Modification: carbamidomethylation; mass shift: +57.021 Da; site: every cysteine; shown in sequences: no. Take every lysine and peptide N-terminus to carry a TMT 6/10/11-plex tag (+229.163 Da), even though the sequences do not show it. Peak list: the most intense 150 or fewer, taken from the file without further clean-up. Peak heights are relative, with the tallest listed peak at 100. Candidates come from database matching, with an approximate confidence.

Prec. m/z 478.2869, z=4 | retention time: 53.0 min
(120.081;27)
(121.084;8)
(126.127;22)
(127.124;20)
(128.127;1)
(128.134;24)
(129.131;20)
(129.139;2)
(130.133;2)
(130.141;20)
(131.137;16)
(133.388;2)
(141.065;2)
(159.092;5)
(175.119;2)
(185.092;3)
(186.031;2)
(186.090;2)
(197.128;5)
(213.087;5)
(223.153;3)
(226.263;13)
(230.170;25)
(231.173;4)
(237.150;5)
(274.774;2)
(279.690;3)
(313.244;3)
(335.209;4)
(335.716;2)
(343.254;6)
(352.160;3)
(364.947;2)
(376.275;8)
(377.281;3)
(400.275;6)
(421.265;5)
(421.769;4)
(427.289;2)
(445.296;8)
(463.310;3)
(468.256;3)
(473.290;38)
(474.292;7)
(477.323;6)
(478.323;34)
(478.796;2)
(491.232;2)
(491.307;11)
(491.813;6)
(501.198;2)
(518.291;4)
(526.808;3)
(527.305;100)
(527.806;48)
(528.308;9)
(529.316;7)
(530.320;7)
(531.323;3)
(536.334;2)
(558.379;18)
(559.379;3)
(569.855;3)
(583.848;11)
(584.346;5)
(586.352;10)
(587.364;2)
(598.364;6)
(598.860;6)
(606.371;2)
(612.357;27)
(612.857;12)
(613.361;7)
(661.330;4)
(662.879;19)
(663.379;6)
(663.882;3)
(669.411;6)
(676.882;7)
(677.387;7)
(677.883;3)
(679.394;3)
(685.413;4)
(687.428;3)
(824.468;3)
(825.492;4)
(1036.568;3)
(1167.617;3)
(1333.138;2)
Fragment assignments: 376.275 -> y1 +K | 445.296 -> y2 +S(-h2o) | 223.153 -> y2^2 | 558.379 -> y3 +L | 279.690 -> y3^2 | 687.428 -> y4 +E | 343.254 -> b1 +L | 400.275 -> b2 +G | 586.352 -> b3 +W | 685.413 -> b4 +V | 421.265 -> b5^2 +R | 527.305 -> b7^2 +PD | 583.848 -> b8^2 +L | 612.357 -> b9^2 +G | 676.882 -> b10^2 +E | 427.289 -> y2-H2O | 669.411 -> y4-H2O | 335.209 -> y4-H2O^2 | 1036.568 -> b7-NH3 | 518.291 -> b7-H2O^2 | 185.092 -> int. PD-CO | 213.087 -> int. PD | 468.256 -> int. VRPD | 159.092 -> imm. W | 230.170 -> cleaved tag | 126.127 -> reporter ion | 127.124 -> reporter ion | 128.127 -> reporter ion | 128.134 -> reporter ion | 129.131 -> reporter ion | 129.139 -> reporter ion | 130.133 -> reporter ion | 130.141 -> reporter ion | 131.137 -> reporter ion | 231.173 -> cleaved tag isotope | 377.281 -> y1 isotope | 421.769 -> b5^2 isotope | 527.806 -> b7^2 isotope | 528.308 -> b7^2 2nd isotope | 559.379 -> y3 isotope | 584.346 -> b8^2 isotope | 612.857 -> b9^2 isotope | 613.361 -> b9^2 2nd isotope | 677.387 -> b10^2 isotope | 677.883 -> b10^2 2nd isotope
Peptide call: LGWVRPDLGELS(-h2o)K
Certainty: good, 90%
Other contenders: none found
PTMs: dehydration on S12
Precursor error: -0.3 ppm
Explained intensity: 65%
Bond coverage: 11 of 12
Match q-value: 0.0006
Source protein: NADH dehydrogenase [ubiquinone] 1 alpha subcomplex subunit 8 (NDUFA8, P51970)
Residues: 115-127
Protein's organism: Homo sapiens
Neutral mass: 1909.118 Da

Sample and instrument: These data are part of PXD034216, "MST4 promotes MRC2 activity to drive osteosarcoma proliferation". Organism of origin: Homo sapiens. Conditions of this sample: strain: SaOS-2; material: osteosarcoma cells; tmt mix: MST4 overexpression and empty vector control, three replicates each. Digestion of the proteins employed trypsin. Instrument = Orbitrap Fusion; fragmentation = HCD.